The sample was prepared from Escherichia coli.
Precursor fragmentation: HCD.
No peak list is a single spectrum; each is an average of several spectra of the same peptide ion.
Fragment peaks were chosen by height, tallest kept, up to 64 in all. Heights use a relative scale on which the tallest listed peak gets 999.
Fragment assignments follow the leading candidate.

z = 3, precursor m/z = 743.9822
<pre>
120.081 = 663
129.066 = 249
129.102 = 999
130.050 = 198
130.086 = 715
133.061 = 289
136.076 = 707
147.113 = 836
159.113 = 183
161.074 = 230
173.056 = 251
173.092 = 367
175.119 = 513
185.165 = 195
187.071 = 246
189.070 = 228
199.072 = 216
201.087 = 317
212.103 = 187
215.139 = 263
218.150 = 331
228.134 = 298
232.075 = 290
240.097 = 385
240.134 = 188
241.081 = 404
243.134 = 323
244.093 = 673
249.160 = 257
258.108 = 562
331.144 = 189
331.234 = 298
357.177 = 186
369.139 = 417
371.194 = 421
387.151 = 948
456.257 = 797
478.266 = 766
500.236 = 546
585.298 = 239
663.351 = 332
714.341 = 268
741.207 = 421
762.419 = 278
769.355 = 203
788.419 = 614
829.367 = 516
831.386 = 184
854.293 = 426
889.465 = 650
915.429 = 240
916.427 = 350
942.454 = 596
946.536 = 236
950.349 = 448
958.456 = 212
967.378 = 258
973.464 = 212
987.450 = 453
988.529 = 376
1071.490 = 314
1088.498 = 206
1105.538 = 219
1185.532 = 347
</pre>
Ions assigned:
y1: 147.113
y2: 218.150
y3: 331.234
y7: 788.419
y15²⁺: 831.386
b6: 741.207
b7: 854.293
b8: 967.378
b16²⁺: 950.349
y1-H2O: 129.102
y1-NH3: 130.086
Putative IDs:
  E[-18.0106]C[+57.0215]C[+57.0215]HGDLLEC[+57.0215]ADDRADLAK: 0.90
Modified residues: cyclisation to pyroglutamate on E1, carbamidomethylation on C2, carbamidomethylation on C3 and carbamidomethylation on C10
Explained intensity: 22%
Backbone bonds with an ion: 8 of 18